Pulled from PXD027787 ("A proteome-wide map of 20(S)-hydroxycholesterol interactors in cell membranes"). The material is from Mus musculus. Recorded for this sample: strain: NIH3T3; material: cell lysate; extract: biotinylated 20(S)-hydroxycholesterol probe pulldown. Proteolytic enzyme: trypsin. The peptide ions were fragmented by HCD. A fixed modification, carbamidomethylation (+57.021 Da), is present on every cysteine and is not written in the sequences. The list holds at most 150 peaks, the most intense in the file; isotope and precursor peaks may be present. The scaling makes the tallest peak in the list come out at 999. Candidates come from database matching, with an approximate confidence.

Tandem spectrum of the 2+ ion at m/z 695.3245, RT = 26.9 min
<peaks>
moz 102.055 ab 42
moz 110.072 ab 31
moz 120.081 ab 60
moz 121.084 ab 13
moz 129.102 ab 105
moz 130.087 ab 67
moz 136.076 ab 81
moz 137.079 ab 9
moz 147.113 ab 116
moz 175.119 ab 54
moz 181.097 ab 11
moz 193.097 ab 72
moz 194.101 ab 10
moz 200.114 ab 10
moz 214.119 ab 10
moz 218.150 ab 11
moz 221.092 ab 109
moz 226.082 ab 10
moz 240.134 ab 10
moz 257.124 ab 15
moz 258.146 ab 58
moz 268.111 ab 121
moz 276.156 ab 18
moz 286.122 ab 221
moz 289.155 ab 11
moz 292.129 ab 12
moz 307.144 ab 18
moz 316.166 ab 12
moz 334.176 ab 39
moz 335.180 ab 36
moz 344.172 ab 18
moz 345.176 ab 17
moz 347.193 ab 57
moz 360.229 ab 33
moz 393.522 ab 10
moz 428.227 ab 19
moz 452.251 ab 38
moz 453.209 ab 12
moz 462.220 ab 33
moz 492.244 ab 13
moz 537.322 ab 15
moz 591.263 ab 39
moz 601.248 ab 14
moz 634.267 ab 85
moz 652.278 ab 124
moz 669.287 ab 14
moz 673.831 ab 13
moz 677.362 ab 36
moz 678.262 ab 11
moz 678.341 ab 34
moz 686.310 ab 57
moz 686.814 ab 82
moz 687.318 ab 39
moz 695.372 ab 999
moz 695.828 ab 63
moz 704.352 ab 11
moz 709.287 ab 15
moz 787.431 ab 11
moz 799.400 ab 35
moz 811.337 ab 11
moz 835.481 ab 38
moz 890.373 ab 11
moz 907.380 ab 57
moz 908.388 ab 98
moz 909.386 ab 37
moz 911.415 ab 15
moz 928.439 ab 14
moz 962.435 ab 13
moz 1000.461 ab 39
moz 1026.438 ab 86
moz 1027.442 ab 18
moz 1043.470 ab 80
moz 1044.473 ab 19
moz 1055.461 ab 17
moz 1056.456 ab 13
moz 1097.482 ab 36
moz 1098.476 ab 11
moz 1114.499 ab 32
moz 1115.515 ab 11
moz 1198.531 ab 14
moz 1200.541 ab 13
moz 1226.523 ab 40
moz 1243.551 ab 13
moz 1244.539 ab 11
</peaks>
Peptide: [Carbamyl]-RLDEELEDAEK - 80%
Precursor neutral mass: 1388.634 Da
Peaks accounted for: 147.11 y1, 276.16 y2, 347.19 y3, 462.22 y4, 591.26 y5, 704.35 y6, 962.44 y8, 200.11 b1, 428.23 b3, 686.31 b5, 799.40 b6, 928.44 b7, 1043.47 b8, 1114.50 b9, 1243.55 b10, 129.10 y1-H2O, 130.09 y1-NH3, 258.15 y2-H2O, 669.29 b5-NH3, 911.42 b7-NH3, 1026.44 b8-NH3, 1097.48 b9-NH3, 1226.52 b10-NH3, 686.81 p-NH3++, 102.06 immonium E, 687.32 p-NH3++ isotope, 1027.44 b8-NH3 isotope, 1044.47 b8 isotope, 1098.48 b9-NH3 isotope